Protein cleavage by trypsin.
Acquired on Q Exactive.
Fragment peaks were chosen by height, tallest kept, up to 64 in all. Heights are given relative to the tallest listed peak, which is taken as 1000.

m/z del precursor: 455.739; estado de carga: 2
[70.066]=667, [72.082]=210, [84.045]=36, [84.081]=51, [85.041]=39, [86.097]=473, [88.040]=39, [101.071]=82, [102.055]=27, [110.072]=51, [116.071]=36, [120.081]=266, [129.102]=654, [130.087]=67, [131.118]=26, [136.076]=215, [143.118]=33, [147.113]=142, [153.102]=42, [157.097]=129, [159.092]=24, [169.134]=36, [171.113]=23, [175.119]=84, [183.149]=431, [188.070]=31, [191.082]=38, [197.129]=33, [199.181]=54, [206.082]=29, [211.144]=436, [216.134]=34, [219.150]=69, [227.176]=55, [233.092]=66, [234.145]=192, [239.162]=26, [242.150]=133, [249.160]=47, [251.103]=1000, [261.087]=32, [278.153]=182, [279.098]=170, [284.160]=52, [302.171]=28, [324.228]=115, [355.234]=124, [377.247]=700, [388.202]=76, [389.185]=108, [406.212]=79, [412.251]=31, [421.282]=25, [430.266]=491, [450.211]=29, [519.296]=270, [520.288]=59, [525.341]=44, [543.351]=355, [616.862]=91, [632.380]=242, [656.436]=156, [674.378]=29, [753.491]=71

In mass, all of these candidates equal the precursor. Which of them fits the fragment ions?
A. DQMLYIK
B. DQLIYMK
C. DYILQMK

Answer: C
b and y ions matched: 1 for A, 2 for B and 6 for C.

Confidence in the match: 0.99
Peak labels:
mz,ion
251.103,a2
129.102,y1-H2O
86.097,L/I immonium
519.296,y4
632.380,y5
136.076,Y immonium
278.153,y2
279.098,b2
147.113,y1
355.234,int. ILQ
389.185,y3-NH3
101.071,Q immonium
406.212,y3
388.202,y3-H2O
130.087,y1-NH3
84.081,K-NH3 immonium
88.040,a1
84.045,Q-NH3 immonium
261.087,b2-H2O
Apparently also in the isolation window: GVPLLPVSK, charge 2, m/z 455.29; its peaks: b2 157.097, y2 234.145, y4 430.266, y5 543.351, y6 656.436, y7 753.491